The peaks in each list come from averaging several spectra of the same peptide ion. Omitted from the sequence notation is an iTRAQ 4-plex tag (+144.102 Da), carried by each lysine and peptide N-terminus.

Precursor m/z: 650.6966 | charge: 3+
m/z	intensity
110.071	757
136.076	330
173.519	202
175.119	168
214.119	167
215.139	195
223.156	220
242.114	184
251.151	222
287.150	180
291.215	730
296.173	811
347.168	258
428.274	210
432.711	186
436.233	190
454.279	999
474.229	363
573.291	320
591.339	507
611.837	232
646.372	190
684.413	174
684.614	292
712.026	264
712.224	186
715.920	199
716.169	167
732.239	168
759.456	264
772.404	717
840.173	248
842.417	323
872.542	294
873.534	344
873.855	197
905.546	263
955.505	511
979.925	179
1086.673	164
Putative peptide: SGFHYQTIILMNLLR
Estimated probability: 99%
Mods: only the fixed ones | Elemental formula: C87[13C]3H144N23[15N]O22S | Intensity explained: 27%
Fragment annotation:
110.071	757	immonium H
136.076	330	immonium Y
173.519	202	unassigned
175.119	168	y1
214.119	167	unassigned
215.139	195	unassigned
223.156	220	unassigned
242.114	184	unassigned
251.151	222	unassigned
287.150	180	b4^2
291.215	730	unassigned
296.173	811	unassigned
347.168	258	unassigned
428.274	210	unassigned
432.711	186	b6^2
436.233	190	b3
454.279	999	unassigned
474.229	363	b7-18^2
573.291	320	b4
591.339	507	unassigned
611.837	232	unassigned
646.372	190	y5
684.413	174	unassigned
684.614	292	unassigned
712.026	264	unassigned
712.224	186	unassigned
715.920	199	unassigned
716.169	167	unassigned
732.239	168	unassigned
759.456	264	y6
772.404	717	unassigned
840.173	248	unassigned
842.417	323	unassigned
872.542	294	y7
873.534	344	unassigned
873.855	197	unassigned
905.546	263	unassigned
955.505	511	unassigned
979.925	179	unassigned
1086.673	164	y9

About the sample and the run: Biological source: Plasmodium falciparum. Fragmentation used: HCD.